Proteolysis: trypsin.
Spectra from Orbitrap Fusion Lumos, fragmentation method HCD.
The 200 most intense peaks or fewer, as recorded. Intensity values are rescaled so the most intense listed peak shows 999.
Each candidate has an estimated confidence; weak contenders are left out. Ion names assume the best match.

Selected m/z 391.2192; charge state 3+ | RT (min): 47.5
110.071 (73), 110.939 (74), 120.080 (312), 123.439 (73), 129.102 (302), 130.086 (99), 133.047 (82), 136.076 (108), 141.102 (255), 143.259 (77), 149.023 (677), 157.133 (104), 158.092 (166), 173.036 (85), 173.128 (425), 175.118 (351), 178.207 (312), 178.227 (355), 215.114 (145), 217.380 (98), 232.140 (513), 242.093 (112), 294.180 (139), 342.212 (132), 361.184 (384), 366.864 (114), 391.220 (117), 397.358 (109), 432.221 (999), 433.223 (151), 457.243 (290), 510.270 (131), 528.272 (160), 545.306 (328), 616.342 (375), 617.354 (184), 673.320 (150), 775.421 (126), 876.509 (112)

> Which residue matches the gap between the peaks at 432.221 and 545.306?
The gap equals 113.085 and corresponds to leucine or isoleucine (L/I), which has a residue mass of 113.084.

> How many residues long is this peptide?
10 amino acid residues.

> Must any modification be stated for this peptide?
Yes, the peptide carries a diglycine remnant of ubiquitin on K2.

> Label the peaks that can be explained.
175.118 -> y1; 232.140 -> y2; 361.184 -> y3; 432.221 -> y4; 545.306 -> y5; 616.342 -> y6; 457.243 -> b3; 158.092 -> y1-17; 215.114 -> y2-17; 528.272 -> y5-17; 391.220 -> p^3; 342.212 -> internal K(gg)V; 433.223 -> y4 M+1

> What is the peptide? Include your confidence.
DK(gg)VVALAEGR (prob. 99%)

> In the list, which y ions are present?
y1, y2, y3, y4, y5 and y6.

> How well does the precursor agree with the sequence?
That is an error of +0.1 ppm, since the calculated m/z is 391.2192.

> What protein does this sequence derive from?
ADP-ribosylation factor GTPase-activating protein 1 (ARFGAP1, Q8N6T3), residues 113 to 122.